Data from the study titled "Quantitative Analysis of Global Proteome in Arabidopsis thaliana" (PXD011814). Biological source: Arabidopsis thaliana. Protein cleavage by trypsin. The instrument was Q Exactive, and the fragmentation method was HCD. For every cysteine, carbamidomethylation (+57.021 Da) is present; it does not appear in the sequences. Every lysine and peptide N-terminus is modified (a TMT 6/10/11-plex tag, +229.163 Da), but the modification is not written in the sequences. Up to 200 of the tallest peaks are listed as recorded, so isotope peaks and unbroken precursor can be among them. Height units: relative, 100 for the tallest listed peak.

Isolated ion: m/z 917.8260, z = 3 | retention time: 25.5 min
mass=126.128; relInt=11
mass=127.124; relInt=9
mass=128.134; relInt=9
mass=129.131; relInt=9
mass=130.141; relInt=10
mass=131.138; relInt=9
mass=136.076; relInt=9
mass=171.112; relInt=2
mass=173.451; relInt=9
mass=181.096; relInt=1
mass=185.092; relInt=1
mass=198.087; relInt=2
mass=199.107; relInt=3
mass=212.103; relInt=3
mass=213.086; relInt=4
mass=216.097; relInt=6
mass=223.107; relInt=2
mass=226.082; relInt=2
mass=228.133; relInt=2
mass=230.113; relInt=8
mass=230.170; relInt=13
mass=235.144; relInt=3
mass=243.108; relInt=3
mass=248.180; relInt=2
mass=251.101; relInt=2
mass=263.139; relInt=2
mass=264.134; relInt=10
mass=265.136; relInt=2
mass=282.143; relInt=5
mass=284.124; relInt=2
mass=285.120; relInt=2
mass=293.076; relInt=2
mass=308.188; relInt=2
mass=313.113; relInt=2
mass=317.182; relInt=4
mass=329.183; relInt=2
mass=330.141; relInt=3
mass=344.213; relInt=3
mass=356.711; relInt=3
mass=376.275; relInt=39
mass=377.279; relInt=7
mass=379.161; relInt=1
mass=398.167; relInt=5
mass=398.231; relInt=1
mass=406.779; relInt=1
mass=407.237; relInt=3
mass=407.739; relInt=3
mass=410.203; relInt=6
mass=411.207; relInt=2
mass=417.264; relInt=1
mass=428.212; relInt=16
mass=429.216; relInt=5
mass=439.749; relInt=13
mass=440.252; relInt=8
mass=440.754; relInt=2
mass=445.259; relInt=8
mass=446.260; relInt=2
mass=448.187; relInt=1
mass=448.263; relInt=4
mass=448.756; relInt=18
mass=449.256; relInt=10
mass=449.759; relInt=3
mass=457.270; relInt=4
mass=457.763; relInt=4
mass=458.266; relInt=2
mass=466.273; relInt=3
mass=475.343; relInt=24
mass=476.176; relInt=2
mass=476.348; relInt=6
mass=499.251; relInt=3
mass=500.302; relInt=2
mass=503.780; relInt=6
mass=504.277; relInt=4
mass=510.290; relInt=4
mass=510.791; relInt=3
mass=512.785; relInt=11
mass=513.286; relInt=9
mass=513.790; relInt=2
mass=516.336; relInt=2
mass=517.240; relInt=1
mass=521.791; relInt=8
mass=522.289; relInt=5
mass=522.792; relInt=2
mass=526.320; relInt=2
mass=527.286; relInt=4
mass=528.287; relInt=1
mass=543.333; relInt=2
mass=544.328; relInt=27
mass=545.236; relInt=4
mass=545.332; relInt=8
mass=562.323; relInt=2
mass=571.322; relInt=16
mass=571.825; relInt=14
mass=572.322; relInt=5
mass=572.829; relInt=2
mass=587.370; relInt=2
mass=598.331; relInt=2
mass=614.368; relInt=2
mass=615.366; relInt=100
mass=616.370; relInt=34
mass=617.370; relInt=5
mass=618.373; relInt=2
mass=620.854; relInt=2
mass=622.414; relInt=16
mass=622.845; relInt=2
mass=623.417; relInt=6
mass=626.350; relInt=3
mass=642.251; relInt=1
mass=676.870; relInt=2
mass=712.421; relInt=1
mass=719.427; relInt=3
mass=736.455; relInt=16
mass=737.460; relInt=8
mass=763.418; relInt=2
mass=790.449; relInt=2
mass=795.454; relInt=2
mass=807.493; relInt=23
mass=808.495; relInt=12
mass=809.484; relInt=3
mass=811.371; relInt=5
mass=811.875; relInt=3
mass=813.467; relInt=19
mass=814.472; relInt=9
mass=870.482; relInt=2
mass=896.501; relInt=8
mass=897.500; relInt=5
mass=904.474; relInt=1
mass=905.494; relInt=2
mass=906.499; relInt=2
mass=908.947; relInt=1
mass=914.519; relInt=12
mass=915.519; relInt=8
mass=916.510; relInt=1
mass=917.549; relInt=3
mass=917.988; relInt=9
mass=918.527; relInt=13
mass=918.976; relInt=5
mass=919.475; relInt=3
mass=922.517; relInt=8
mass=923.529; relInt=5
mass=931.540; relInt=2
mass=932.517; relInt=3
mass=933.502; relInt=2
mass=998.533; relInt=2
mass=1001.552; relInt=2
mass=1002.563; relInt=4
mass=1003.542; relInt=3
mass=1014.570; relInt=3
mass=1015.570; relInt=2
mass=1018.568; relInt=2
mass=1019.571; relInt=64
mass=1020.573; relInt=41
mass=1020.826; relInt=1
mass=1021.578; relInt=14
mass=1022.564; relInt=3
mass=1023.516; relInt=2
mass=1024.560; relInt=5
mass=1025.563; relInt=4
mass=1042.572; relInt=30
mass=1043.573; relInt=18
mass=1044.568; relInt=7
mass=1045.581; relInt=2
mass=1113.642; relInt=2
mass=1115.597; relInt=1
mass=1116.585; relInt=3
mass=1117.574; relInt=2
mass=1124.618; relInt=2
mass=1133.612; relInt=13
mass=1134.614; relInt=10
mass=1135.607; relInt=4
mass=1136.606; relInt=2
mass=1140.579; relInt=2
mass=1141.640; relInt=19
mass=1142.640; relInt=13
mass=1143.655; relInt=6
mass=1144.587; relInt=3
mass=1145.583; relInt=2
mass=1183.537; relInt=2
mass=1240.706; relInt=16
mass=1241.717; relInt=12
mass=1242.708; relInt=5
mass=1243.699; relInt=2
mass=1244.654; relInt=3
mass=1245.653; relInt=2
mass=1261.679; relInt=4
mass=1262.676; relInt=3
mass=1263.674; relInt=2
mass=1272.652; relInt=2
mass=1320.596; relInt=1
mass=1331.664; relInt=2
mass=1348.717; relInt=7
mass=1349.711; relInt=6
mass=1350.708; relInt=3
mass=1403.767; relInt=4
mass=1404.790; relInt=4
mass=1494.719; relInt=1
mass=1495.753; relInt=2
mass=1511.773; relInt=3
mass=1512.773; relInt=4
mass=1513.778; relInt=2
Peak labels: y1 +K = 376.275 | y2 +V = 475.343 | y3 +F = 622.414 | y4 +N = 736.455 | y5 +A = 807.493 | y6 +D = 922.517 | y7 +P = 1019.571 | y7++ = 510.290 | y8 +N = 1133.612 | y9 +Q = 1261.679 | y11 +YS = 1511.773 | b1 +N = 344.213 | b2 +T = 445.259 | b3 +V = 544.328 | b4 +A = 615.366 | b5 +P = 712.421 | b6 +T = 813.467 | b7 +T = 914.519 | b8 +Q = 1042.572 | b9 +V = 1141.640 | b10 +V = 1240.706 | b11 +Y = 1403.767 | y4-NH3 = 719.427 | y6-NH3 = 905.494 | y7-H2O = 1001.552 | y8-H2O = 1115.597 | y8-NH3 = 1116.585 | y9-NH3 = 1244.654 | b3-H2O = 526.320 | b6-H2O = 795.454 | b7-H2O = 896.501 | b8-H2O = 1024.560 | b9-NH3 = 1124.618 | a2 = 417.264 | a3 = 516.336 | a4 = 587.370 | a8 = 1014.570 | a9 = 1113.642 | int VA = 171.112 | int PT-H2O = 181.096 | int PD-CO = 185.092 | int SQ-H2O = 198.087 | int PT = 199.107 | int NP = 212.103 | int PD = 213.086 | int SQ = 216.097 | int YS-CO = 223.107 | int QV = 228.133 | int TQ = 230.113 | int VY-CO = 235.144 | int QN = 243.108 | int YS = 251.101 | int VY = 263.139 | int PDA = 284.124 | int TQV = 329.183 | int SQN = 330.141 | int YSQ = 379.161 | int NPDA = 398.167 | int PTTQ = 428.212 | int PDANF = 545.236 | int PTTQVV = 626.350 | immonium Y = 136.076 | whole tag = 230.170 | tag reporter = 126.128 | tag reporter = 127.124 | tag reporter = 128.134 | tag reporter = 129.131 | tag reporter = 130.141 | tag reporter = 131.138 | y1 isotope = 377.279 | int PTTQ isotope = 429.216 | b2 isotope = 446.260 | y2 isotope = 476.348 | y7++ isotope = 510.791 | b3 isotope = 545.332 | b4 isotope = 616.370 | b4 2nd isotope = 617.370 | b4 3rd isotope = 618.373 | y3 isotope = 623.417 | y4 isotope = 737.460 | y5 isotope = 808.495 | b6 isotope = 814.472 | b7-H2O isotope = 897.500 | y6-NH3 isotope = 906.499 | b7 isotope = 915.519 | a8 isotope = 1015.570 | y7 isotope = 1020.573 | y7 2nd isotope = 1021.578 | b8-H2O isotope = 1025.563 | b8 isotope = 1043.573 | b8 2nd isotope = 1044.568 | b8 3rd isotope = 1045.581 | y8 isotope = 1134.614 | y8 2nd isotope = 1135.607 | y8 3rd isotope = 1136.606 | b9 isotope = 1142.640 | b10 isotope = 1241.717 | y9-NH3 isotope = 1245.653 | y9 isotope = 1262.676 | y9 2nd isotope = 1263.674 | y11 isotope = 1512.773 | y11 2nd isotope = 1513.778
Leading candidate: NTVAPTTQVVYSQNPDANFVK
Confidence: 99%
Mods: only the fixed ones
Elemental formula: C117[13C]8H197N29[15N]2O38
Explained intensity: 71%
Measured neutral mass: 2750.456 Da
Order taken from the database: none